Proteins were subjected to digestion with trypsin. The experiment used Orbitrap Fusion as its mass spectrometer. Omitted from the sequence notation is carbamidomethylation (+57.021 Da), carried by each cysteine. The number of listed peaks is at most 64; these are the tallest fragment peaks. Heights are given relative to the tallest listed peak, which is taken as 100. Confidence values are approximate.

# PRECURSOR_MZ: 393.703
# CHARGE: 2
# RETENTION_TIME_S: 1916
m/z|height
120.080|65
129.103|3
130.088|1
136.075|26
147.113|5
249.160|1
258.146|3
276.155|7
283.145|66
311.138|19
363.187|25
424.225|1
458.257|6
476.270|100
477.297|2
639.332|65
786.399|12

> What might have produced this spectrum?
  [Gln->pyro-Glu]-QQAISEK	probable

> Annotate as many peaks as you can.
| m/z | ion |
|---|---|
| 147.113 | y1 |
| 276.155 | y2 |
| 363.187 | y3 |
| 476.270 | y4 |
| 311.138 | b3 |
| 129.103 | y1-H2O |
| 130.088 | y1-NH3 |
| 258.146 | y2-H2O |
| 458.257 | y4-H2O |
| 786.399 | p |

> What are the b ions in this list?
b3.

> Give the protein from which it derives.
RNA polymerase II-associated protein 3 (RPAP3, K7BF62, Pan troglodytes), residues 280 to 286; it is shared, with other genes numbering 1.

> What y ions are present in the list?
y1, y2, y3 and y4.